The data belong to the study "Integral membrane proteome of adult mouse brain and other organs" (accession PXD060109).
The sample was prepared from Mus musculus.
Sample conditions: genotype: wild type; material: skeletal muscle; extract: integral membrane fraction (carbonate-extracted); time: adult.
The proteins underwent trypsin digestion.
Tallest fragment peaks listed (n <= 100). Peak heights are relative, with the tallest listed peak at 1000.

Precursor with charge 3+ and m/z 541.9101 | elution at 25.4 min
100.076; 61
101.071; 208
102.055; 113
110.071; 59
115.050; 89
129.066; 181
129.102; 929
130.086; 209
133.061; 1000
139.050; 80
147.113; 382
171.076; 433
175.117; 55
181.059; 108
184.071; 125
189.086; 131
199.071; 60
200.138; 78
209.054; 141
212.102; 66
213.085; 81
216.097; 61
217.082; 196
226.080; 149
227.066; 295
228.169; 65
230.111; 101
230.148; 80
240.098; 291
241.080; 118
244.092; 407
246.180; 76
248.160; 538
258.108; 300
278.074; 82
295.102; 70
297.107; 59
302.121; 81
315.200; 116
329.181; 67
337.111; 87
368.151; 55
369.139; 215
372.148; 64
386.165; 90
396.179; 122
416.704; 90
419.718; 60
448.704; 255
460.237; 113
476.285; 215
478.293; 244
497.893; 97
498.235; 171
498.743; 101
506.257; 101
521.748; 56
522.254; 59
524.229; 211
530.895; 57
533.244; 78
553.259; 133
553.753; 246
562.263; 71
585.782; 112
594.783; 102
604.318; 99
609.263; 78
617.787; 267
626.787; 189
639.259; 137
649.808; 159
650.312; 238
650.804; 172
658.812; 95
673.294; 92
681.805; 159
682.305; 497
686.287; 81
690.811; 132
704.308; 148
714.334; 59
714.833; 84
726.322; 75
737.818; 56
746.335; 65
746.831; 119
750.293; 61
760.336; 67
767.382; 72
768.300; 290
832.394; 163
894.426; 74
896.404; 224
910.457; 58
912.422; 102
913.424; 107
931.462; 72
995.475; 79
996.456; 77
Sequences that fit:
1. DQQEQVKEDM[+15.9949]ETK	99%
Mods: oxidation on M10
Share of listed intensity explained: 49%
Cleavages seen: 10 of 12
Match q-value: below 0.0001
Measured neutral mass: 1622.708 Da
Order not fixed by the main ion series: D1-Q2, M10-E11
Labelled peaks: 101.071 = imm(Q), 102.055 = imm(E), 129.102 = y1-H2O, 130.086 = y1-NH3, 147.113 = y1, 216.097 = a2, 226.080 = b2-H2O, 227.066 = b2-NH3, 230.148 = y2-H2O, 244.092 = b2, 248.160 = y2, 368.151 = int. QQE-H2O, 372.148 = b3, 386.165 = int. QQE, 416.704 = y7-CH4SO++, 448.704 = y7++, 460.237 = y4-CH4SO, 498.235 = y8++, 524.229 = y4, 553.259 = y9-H2O++, 553.753 = y9-NH3++, 562.263 = y9++, 594.783 = y10-CH4SO++, 617.787 = y10-H2O++, 626.787 = y10++, 639.259 = y5, 658.812 = y11-CH4SO++, 681.805 = y11-H2O++, 682.305 = y11-NH3++, 690.811 = y11++, 704.308 = y6-CH4SO, 746.335 = y12-NH3++, 750.293 = y6-H2O, 768.300 = y6, 832.394 = y7-CH4SO, 896.404 = y7, 931.462 = y8-CH4SO, 995.475 = y8